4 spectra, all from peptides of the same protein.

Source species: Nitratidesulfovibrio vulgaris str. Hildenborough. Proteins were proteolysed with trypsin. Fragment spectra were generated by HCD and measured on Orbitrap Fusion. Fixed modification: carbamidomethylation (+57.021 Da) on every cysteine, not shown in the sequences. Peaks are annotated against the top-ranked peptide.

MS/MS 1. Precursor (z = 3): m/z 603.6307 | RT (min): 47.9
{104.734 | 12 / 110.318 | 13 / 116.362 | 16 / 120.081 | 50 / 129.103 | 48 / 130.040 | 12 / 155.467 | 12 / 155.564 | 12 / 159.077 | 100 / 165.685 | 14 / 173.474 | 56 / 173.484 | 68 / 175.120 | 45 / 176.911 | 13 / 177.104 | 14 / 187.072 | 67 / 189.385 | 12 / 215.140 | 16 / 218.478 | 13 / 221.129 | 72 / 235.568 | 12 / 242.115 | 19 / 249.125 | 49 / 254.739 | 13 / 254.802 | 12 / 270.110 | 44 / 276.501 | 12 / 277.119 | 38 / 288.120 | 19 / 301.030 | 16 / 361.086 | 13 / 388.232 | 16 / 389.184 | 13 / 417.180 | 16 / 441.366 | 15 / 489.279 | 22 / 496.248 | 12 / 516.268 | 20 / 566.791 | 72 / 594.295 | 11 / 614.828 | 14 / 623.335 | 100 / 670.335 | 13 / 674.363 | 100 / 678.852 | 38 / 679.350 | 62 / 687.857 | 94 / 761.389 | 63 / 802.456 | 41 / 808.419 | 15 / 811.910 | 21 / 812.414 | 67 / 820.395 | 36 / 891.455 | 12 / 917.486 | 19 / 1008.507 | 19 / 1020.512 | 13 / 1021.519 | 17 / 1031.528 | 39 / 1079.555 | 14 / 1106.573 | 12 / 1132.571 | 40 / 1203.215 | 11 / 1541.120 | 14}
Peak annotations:
175.120 y1
388.232 y3
489.279 y4
674.363 y6
802.456 y7
917.486 y8
1031.528 y9
516.268 y9(2+)
1132.571 y10
566.791 y10(2+)
623.335 y11(2+)
687.857 y12(2+)
761.389 y13(2+)
811.910 y14(2+)
187.072 b2
288.120 b3
678.852 y12-18(2+)
270.110 b3-18
417.180 b4-18
159.077 a2
215.140 internal LT
221.129 internal TF-28
249.125 internal TF
277.119 internal FE
120.081 Imm-F
679.350 y12-18(2+) 13C
Peptide: DATFELTNDKGQTVNR, 99%

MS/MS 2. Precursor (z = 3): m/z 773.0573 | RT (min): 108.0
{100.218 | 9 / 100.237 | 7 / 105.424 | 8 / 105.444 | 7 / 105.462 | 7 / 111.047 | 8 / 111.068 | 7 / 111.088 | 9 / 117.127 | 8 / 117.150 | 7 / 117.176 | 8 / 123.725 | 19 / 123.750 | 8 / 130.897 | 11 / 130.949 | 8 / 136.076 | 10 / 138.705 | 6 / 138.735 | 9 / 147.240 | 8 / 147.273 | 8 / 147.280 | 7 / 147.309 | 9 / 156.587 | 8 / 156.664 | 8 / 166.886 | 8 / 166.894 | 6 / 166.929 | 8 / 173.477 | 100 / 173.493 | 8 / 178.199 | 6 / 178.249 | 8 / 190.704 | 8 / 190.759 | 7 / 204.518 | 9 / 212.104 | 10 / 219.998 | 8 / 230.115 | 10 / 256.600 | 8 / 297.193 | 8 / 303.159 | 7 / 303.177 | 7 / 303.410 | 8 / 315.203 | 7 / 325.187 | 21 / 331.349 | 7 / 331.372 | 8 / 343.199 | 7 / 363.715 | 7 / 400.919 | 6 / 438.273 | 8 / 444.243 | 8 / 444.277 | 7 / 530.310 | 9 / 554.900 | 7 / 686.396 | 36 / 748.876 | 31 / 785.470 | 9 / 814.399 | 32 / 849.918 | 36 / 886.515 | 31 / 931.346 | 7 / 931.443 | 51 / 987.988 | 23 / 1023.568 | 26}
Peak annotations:
530.310 y4
686.396 y6
785.470 y7
886.515 y8
1023.568 y9
748.876 y13(2+)
814.399 y14(2+)
849.918 y15(2+)
931.443 y16(2+)
987.988 y17(2+)
230.115 b3
343.199 b4
212.104 b3-18
325.187 b4-18
438.273 b5-18
315.203 a4
136.076 Imm-Y
Peptide: AGTILYAMGQCQHTVGVQNIR, 99%

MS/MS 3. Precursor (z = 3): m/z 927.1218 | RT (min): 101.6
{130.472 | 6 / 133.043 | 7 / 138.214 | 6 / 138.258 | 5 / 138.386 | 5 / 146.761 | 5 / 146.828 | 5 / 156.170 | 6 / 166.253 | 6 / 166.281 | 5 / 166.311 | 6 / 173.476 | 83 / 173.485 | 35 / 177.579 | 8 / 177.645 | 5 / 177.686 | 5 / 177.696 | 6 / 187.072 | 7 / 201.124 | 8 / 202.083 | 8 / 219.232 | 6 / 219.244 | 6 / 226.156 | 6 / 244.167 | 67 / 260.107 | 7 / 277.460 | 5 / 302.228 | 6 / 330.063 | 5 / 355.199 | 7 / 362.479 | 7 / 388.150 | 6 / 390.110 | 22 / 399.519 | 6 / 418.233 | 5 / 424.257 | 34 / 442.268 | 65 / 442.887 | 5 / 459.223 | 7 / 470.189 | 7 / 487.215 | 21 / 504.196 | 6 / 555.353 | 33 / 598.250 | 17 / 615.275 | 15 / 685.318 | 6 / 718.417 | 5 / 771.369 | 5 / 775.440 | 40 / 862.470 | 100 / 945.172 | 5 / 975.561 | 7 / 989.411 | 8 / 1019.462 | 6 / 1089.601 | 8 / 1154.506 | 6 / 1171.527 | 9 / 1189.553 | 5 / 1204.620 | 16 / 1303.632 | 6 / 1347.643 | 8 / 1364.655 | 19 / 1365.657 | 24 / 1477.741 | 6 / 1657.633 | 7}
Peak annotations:
244.167 y2
442.268 y4
555.353 y5
718.417 y6
775.440 y7
862.470 y8
975.561 y9
1089.601 y10
1204.620 y11
1364.655 y12
1477.741 y13
187.072 b2
388.150 b4
487.215 b5
615.275 b6
989.411 b10
1189.553 b12
226.156 y2-18
424.257 y4-18
1347.643 y12-17
470.189 b5-17
598.250 b6-17
1171.527 b12-18
459.223 a5
201.124 internal IS
202.083 internal SN
390.110 internal CDN
133.043 Imm-C(cam)
1365.657 y12 13C
Peptide: GESNVQGTTDISLLCDNLSGYLPTPK, 99%

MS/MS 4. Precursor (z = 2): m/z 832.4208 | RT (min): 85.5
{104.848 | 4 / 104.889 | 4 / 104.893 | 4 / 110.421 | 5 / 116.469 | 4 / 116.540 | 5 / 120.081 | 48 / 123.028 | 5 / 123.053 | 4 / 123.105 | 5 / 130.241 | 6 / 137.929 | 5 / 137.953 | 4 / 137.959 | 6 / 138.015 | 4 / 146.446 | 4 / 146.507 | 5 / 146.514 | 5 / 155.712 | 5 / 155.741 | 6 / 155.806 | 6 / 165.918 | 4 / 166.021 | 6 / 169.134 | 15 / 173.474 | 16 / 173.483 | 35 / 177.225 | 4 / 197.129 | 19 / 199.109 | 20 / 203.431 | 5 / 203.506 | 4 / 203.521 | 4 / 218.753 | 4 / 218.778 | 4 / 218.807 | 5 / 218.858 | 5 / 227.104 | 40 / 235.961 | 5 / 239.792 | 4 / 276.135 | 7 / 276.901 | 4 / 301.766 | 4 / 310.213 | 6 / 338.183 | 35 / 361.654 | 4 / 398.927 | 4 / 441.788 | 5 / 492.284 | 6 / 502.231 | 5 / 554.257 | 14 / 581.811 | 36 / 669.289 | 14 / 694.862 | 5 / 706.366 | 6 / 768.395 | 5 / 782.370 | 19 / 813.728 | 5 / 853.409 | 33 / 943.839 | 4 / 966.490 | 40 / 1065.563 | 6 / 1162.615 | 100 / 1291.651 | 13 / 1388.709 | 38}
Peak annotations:
338.183 y2
554.257 y4
669.289 y5
782.370 y6
853.409 y7
966.490 y8
1065.563 y9
1162.615 y10
581.811 y10(2+)
1291.651 y11
1388.709 y12
694.862 y12(2+)
768.395 y13(2+)
276.135 b3
502.231 b5
169.134 internal PV-28
197.129 internal PV
199.109 internal PE-28
227.104 internal PE
310.213 internal PVL
120.081 Imm-F
Peptide: GAFPEPVLALDTDYR, 99%

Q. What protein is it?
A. Formate dehydrogenase, alpha subunit, selenocysteine-containing (fdnG-2, Q728X0).

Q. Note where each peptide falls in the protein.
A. DATFELTNDKGQTVNR (137-152), AGTILYAMGQCQHTVGVQNIR (397-417), GESNVQGTTDISLLCDNLSGYLPTPK (441-466), GAFPEPVLALDTDYR (660-674).

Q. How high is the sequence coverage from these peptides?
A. 8% (78 of 1003 residues).